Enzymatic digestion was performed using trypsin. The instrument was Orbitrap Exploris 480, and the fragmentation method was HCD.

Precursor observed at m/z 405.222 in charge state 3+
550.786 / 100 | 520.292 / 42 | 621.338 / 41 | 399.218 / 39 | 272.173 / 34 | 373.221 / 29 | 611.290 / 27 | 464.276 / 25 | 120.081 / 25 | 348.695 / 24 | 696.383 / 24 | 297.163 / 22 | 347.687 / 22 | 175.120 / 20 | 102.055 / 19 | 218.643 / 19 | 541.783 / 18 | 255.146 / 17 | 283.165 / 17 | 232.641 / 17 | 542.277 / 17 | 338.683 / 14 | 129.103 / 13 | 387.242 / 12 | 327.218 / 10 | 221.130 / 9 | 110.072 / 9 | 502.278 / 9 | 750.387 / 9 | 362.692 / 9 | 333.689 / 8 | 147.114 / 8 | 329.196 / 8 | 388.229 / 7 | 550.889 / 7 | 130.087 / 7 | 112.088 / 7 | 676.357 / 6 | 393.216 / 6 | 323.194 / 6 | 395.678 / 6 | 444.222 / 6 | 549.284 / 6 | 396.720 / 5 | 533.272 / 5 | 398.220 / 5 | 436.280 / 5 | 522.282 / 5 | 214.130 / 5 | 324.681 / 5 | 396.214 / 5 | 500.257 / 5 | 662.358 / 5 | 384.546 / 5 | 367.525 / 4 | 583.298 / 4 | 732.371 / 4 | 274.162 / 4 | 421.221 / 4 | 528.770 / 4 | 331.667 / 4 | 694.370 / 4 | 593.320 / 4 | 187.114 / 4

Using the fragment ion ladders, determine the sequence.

Since the precursor at m/z 405.222 has charge 3+, its neutral mass is 1212.644 Da.

y series, C-terminal residue first, counted from water plus a proton (19.018):
y1 175.120: +156.102 = R
y2 272.173: +97.053 = P
y3 373.221: +101.048 = T
y4 520.292: +147.071 = F
y5 621.338: +101.046 = T
y6 750.387: +129.049 = E
Subtracting the last y ion from MH+: 463.26 = an unread stretch

From the N-terminus, the b series, with one proton (1.007) as its origin:
b 327.218: +326.211 = an unread stretch
b 464.276: +137.058 = H
b 593.320: +129.044 = E
b 694.370: +101.050 = T

These singly charged ions give only part of the sequence: <326.211>HETFTPR.

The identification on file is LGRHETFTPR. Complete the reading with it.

LGR weighs 326.207, for the gap of 326.211.
Calculated mass 1212.636 Da; observed 1212.644 Da.

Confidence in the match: firm, 99%
Peak identities:
550.786 y9++
520.292 y4+
621.338 y5+
399.218 precursor-H2O+++
272.173 y2+
373.221 y3+
464.276 b4+
120.081 imm(F)
297.163 b5++
347.687 b6++
175.120 y1+
102.055 imm(E)
541.783 y9-H2O++
255.146 y2-NH3+
232.641 b4++
542.277 y9-NH3++
338.683 b6-H2O++
327.218 b3+
110.072 imm(H)
502.278 y4-H2O+
750.387 y6+
112.088 imm(R-NH3)
676.357 b6-H2O+
444.222 y7++
436.280 a4+
522.282 y8++
214.130 GR internal
367.525 y9+++
732.371 y6-H2O+
421.221 b7++
694.370 b6+
593.320 b5+
187.114 y3++